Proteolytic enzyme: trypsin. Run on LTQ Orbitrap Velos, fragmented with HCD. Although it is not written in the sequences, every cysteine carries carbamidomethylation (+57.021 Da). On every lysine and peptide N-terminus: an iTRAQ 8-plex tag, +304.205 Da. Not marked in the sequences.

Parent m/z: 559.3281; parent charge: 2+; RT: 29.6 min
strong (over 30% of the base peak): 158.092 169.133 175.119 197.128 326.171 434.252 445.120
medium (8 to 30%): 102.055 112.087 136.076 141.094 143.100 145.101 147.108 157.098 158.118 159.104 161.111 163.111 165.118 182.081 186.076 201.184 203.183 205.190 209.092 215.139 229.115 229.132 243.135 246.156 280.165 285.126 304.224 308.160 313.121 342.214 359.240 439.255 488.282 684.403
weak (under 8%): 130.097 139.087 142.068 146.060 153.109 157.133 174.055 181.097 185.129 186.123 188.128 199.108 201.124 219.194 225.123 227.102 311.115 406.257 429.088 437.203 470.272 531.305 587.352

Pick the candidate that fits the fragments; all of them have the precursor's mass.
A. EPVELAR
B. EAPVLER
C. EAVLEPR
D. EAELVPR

A.

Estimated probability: 99%
Ions assigned:
- 102.055: E immonium
- 112.087: R-NH3 immonium
- 158.092: y1-NH3
- 175.119: y1
- 229.132: y2-NH3
- 246.156: y2
- 308.160: PVE-H2O internal
- 326.171: PVE internal
- 342.214: y3-NH3
- 359.240: y3
- 406.257: a1
- 434.252: b1
- 439.255: PVEL internal
- 470.272: y4-H2O
- 488.282: y4
- 531.305: b2
- 587.352: y5
- 684.403: y6